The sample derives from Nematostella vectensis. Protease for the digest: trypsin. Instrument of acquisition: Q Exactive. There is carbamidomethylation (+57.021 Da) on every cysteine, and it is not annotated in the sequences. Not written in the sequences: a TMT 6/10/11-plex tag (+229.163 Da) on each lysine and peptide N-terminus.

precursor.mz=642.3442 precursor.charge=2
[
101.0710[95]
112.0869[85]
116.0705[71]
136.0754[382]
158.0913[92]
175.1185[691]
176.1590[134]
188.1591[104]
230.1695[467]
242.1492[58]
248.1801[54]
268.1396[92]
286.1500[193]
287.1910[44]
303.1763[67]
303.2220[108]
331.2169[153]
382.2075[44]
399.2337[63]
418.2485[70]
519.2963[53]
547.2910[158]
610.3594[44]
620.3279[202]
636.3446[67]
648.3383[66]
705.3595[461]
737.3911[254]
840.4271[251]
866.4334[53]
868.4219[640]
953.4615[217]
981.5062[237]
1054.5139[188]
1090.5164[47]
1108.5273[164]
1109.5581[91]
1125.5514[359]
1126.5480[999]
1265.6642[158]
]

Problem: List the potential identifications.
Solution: TSETGYIQR
Confidence: near certain

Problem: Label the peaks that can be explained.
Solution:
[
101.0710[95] imm(Q)
112.0869[85] imm(R-NH3)
116.0705[71] none
136.0754[382] imm(Y)
158.0913[92] y1-NH3
175.1185[691] y1
176.1590[134] none
188.1591[104] none
230.1695[467] whole tag
242.1492[58] int. IQ
248.1801[54] none
268.1396[92] none
286.1500[193] y2-NH3
287.1910[44] none
303.1763[67] y2
303.2220[108] a1
331.2169[153] b1
382.2075[44] none
399.2337[63] y3-NH3
418.2485[70] b2
519.2963[53] a3
547.2910[158] b3
610.3594[44] none
620.3279[202] none
636.3446[67] y5
648.3383[66] b4
705.3595[461] b5
737.3911[254] y6
840.4271[251] a6
866.4334[53] y7
868.4219[640] b6
953.4615[217] y8
981.5062[237] b7
1054.5139[188] none
1090.5164[47] none
1108.5273[164] none
1109.5581[91] b8
1125.5514[359] none
1126.5480[999] none
1265.6642[158] none
]

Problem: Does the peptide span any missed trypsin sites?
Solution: There are none.

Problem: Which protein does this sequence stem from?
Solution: DNA-directed RNA polymerase subunit (NEMVEDRAFT_v1g229643, A7S8F9), residues 850 to 858.

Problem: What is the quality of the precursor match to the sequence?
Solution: The calculated m/z equals 642.3433; accordingly, the error equals +1.4 ppm.